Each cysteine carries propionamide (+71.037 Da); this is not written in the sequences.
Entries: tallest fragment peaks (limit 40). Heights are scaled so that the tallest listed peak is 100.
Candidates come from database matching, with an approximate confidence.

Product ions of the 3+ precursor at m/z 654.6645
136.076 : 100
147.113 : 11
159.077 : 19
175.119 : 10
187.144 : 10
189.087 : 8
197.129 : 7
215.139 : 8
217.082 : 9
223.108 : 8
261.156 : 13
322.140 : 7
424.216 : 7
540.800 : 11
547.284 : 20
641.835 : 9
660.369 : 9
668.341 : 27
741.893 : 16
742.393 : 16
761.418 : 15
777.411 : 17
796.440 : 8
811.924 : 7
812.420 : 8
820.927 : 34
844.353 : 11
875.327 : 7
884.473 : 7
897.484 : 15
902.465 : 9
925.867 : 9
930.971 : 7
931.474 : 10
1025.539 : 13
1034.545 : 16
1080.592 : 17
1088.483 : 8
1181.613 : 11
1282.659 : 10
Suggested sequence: TGYSASITFHTKPFYGGK
Posterior probability: 99%
Mods: none
Chemical formula: C92H132N22O26
Calculated mass: 1960.9683 Da
Mass error: +1.7 ppm
Share of listed intensity explained: 71%
Protein match: Oxysterol-binding protein-related protein 11 (OSBPL11, Q9BXB4)
Residues: 594-611
Protein's organism: Homo sapiens
Peak annotations: 136.076 (imm(Y)) | 147.113 (y1) | 159.077 (b2) | 187.144 (internal IT-28) | 197.129 (internal IT-18) | 215.139 (internal IT) | 261.156 (y3) | 322.140 (b3) | 424.216 (y4) | 641.835 (y11^2) | 668.341 (y6) | 741.893 (y13^2) | 742.393 (y13^2 13C) | 777.411 (y14^2) | 796.440 (y7) | 811.924 (y15-18^2) | 812.420 (y15-17^2) | 820.927 (y15^2) | 897.484 (y8) | 902.465 (y16^2) | 930.971 (y17^2) | 931.474 (y17^2 13C) | 1034.545 (y9) | 1181.613 (y10) | 1282.659 (y11)

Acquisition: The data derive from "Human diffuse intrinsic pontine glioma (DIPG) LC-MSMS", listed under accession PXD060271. The sample comes from Homo sapiens. Digestion: trypsin. The mass spectrometer used was Q Exactive HF, with HCD as the fragmentation method.